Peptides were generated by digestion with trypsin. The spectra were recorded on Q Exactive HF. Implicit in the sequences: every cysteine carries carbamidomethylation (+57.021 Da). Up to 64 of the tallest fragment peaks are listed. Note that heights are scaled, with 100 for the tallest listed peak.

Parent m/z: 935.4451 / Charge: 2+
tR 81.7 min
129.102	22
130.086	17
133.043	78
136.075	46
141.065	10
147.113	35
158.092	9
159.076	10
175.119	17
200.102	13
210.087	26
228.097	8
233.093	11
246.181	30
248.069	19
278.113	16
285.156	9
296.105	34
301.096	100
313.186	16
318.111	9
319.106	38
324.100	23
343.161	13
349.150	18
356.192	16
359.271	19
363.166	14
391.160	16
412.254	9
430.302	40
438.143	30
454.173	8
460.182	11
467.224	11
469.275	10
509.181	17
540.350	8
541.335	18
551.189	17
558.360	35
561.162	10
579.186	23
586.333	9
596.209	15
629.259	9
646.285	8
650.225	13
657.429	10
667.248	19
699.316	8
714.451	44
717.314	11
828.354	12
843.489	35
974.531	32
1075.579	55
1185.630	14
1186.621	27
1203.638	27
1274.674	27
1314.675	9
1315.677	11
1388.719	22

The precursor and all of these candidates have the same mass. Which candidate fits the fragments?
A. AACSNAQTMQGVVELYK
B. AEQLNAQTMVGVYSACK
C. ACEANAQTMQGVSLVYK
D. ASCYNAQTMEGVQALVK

Candidate D. Compare the matched b and y ions: 1 for A, 1 for B, 1 for C and 16 for D.

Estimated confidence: very strong
Annotation:
301.096: b3-H2O
133.043: imm. C(cam)
1075.579: y10
136.075: imm. Y
714.451: y7
430.302: y4
319.106: b3
843.489: y8
147.113: y1
558.360: y5
296.105: internal-CY-CO
974.531: y9
438.143: internal-CYN
246.181: y2
1186.621: y11-NH3
1203.638: y11
1274.674: y12
579.186: b5-NH3
324.100: internal-CY
129.102: y1-H2O
1388.719: y13
248.069: internal-SC
667.248: b6
541.335: y5-NH3
349.150: internal-YNA
509.181: internal-CYNA
130.086: y1-NH3
356.192: internal-GVQA
278.113: internal-YN
313.186: internal-QAL
596.209: b5
1185.630: y11-H2O
650.225: b6-NH3
200.102: internal-AQ
233.093: internal-TM
657.429: y6
141.065: b2-H2O
159.076: b2
318.111: internal-MEG
285.156: internal-GVQ
412.254: internal-VQAL